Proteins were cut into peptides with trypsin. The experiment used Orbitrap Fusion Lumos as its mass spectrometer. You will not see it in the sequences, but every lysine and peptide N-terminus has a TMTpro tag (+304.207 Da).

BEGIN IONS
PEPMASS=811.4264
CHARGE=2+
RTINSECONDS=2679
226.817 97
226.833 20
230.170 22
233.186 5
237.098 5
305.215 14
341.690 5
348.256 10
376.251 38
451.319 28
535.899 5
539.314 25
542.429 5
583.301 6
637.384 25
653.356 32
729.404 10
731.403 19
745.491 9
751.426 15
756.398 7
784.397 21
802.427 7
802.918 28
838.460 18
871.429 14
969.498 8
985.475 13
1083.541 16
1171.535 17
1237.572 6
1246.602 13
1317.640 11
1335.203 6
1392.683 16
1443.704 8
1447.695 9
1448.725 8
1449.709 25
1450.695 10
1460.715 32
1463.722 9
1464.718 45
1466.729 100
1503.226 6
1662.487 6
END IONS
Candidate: AYNMSNGEK 99%
Modifications: only the fixed ones
Formula: C57[13C]14H114N14[15N]4O22S
Monoisotopic mass: 1620.8427 Da
Precursor error: -2.7 ppm
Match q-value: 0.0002
Neutral mass: 1620.838 Da
Ion assignments: b1 (376.251) | b3 (653.356) | y1 (451.319) | precursor-17(2+) (802.918) | b2 (539.314) | y3 (637.384) | b4 (784.397) | y5 (838.460) | b8 (1171.535) | y7 (1083.541) | y4 (751.426) | cleaved tag (305.215) | b5 (871.429) | y8 (1246.602) | b6 (985.475) | a1 (348.256) | y6 (969.498) | a4 (756.398) | precursor-18(2+) (802.427)